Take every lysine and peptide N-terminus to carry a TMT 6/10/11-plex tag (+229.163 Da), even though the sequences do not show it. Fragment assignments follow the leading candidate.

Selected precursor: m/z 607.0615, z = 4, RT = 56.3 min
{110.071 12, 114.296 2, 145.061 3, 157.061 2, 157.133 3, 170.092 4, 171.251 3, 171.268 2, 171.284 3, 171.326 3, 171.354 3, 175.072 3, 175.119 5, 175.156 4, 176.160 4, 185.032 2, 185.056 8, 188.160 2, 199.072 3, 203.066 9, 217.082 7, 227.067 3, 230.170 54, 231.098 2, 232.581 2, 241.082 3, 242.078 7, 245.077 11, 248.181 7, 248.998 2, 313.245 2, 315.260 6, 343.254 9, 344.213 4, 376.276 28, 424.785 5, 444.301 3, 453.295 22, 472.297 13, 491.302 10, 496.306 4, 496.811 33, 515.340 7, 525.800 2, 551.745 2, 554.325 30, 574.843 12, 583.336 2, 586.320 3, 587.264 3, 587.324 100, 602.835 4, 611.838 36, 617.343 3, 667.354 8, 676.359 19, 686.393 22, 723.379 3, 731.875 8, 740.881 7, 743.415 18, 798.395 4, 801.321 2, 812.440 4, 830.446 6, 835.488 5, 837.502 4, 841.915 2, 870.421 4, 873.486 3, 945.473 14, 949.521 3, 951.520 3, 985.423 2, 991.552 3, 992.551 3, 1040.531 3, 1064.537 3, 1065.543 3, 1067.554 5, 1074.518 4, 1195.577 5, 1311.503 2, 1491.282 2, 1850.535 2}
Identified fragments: 376.276 [y1 +K], 491.302 [y2 +D], 424.785 [y3++ +K], 453.295 [y4++ +G], 496.811 [y5++ +S], 554.325 [y6++ +D], 611.838 [y7++ +D], 676.359 [y8++ +E], 740.881 [y9++ +E], 798.395 [y10++ +D], 841.915 [y11++ +S], 870.421 [y12++ +G], 343.254 [b1 +I], 472.297 [b2 +E], 587.324 [b3 +D], 686.393 [b4 +V], 743.415 [b5 +G], 830.446 [b6 +S], 945.473 [b7 +D], 1074.518 [b8 +E], 602.835 [y7-H2O++], 667.354 [y8-H2O++], 731.875 [y9-H2O++], 812.440 [b6-H2O], 315.260 [a1], 444.301 [a2], 145.061 [internal GS], 175.072 [internal SD-CO], 185.056 [internal SD-H2O], 203.066 [internal SD], 217.082 [internal ED-CO], 227.067 [internal ED-H2O], 245.077 [internal ED], 617.343 [internal DSGK], 230.170 [whole tag]
Peptide: IEDVGSDEEDDSGKDK (confidence 99%)
Monoisotopic mass: 2424.2112 Da | Error: +2.3 ppm | Backbone bonds with an ion: 15 of 15 | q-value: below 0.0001 | Precursor neutral mass: 2424.217 Da | Residues the ladder does not order: none

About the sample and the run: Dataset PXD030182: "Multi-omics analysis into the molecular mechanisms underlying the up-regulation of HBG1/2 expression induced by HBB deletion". Species of origin: Homo sapiens. Protein digestion was performed with trypsin. The instrument was LTQ Orbitrap, and the fragmentation method was HCD.